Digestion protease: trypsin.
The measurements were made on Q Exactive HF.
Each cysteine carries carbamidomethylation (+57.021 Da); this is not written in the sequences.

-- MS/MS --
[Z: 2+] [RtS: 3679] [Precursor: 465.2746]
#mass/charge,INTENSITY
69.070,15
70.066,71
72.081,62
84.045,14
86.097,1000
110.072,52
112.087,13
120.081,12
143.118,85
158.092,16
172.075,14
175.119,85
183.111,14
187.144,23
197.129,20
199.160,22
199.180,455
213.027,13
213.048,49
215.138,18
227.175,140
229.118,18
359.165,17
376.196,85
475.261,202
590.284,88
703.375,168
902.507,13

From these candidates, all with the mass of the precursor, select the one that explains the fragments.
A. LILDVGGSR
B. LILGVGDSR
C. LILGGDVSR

A = LILDVGGSR.

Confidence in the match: 99%
Peaks accounted for: 72.081 -> imm V, 86.097 -> imm L/I, 112.087 -> imm R-NH3, 158.092 -> y1-NH3, 175.119 -> y1, 199.180 -> a2, 227.175 -> b2, 229.118 -> internal LD, 359.165 -> y4-NH3, 376.196 -> y4, 475.261 -> y5, 590.284 -> y6, 703.375 -> y7